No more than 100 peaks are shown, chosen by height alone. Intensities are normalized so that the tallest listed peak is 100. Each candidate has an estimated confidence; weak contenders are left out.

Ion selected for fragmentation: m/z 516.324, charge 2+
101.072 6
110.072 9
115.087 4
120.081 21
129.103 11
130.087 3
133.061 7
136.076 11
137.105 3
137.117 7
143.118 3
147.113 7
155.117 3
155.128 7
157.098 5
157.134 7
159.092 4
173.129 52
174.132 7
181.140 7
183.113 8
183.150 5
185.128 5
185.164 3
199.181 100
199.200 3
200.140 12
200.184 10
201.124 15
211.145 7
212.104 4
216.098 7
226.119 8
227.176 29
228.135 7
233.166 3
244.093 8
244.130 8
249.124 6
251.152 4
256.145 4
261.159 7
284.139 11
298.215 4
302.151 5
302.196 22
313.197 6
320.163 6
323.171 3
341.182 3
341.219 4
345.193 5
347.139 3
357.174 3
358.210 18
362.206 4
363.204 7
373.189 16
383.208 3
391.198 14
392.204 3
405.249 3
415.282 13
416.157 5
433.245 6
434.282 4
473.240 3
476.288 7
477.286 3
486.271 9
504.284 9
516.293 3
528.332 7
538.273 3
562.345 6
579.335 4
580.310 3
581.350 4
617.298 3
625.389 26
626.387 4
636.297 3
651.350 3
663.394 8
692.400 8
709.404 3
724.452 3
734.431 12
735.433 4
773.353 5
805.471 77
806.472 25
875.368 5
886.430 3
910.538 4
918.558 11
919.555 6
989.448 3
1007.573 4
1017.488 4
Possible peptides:
1. IIAATFLFK(+8.01), very strong
Modified residues: a heavy SILAC label on K9 | Theoretical neutral mass: 1030.6307 Da | Protein match: Isopentenyl-diphosphate Delta-isomerase 1 (IDI1, Q13907) | Location: 199-207 | Organism: Homo sapiens | Residues whose order the peaks leave open: none
Fragment annotation: 199.181 (a2), 805.471 (y7), 227.176 (b2), 806.472 (y7 isotope), 302.196 (y2), 120.081 (immonium F), 391.198 (internal-AATF), 415.282 (y3), 734.431 (y6), 918.558 (y8), 200.184 (a2 isotope), 244.130 (internal-AAT), 663.394 (y5), 226.119 (internal-AAT-H2O), 155.128 (y1), 137.117 (y1-H2O), 919.555 (y8 isotope), 562.345 (y4), 433.245 (internal-ATFL), 320.163 (internal-ATF), 302.151 (internal-ATF-H2O), 735.433 (y6 isotope), 298.215 (b3), 362.206 (internal-TFL), 392.204 (internal-AATF isotope)

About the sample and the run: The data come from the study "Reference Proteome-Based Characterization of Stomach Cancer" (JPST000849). Sample source (organism): Homo sapiens. Gastric cancer cell lysates mixed with a heavy SILAC-labelled reference proteome, digested, peptides fractionated, and fractions analysed by LC-MS/MS on a Q Exactive. The sample: strain: SNU-1; material: cells; health: stomach cancer; fraction: fraction 7. Digestion: trypsin. The mass spectrometer used was Q Exactive, with HCD as the fragmentation method.